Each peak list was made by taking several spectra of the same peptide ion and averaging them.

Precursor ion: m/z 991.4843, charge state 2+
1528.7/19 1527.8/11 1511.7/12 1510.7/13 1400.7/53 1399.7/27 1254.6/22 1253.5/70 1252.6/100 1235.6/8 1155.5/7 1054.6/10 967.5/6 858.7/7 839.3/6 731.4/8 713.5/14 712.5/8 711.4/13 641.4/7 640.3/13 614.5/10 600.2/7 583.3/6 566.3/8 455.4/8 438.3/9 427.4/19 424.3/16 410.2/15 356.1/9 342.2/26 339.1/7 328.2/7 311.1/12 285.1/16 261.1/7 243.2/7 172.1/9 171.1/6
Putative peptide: VANGIQFPTSQQASEYNK, probability 0.99
PTMs: none
Elemental formula: C86H132N24O30
Share of listed intensity explained: 70%
Bonds covered: 14 of 17
Protein match: Uncharacterized protein YiaF (yiaF, P0ADK0)
Residues: 195-212
Ion assignments: b(2) at 171.1 | y(2)-H2O at 243.2 | y(2) at 261.1 | b(3) at 285.1 | b(4) at 342.2 | y(3) at 424.3 | a(5) at 427.4 | b(5)-NH3 at 438.3 | b(5) at 455.4 | b(6)-NH3 at 566.3 | b(6) at 583.3 | y(5) at 640.3 | y(5) M+1 at 641.4 | y(6) at 711.4 | b(7)-NH3 at 713.5 | y(7) at 839.3 | y(8) at 967.5 | y(9) at 1054.6 | y(10) at 1155.5 | y(11)-NH3 at 1235.6 | y(11) at 1252.6 | y(11) M+1 at 1253.5 | y(12) at 1399.7 | y(13)-NH3 at 1510.7 | y(13)-NH3 M+1 at 1511.7 | y(13) at 1527.8

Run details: Organism(s): Escherichia coli. The data were collected using HCD fragmentation. Fragment masses are of low resolution, good to about 0.5 m/z.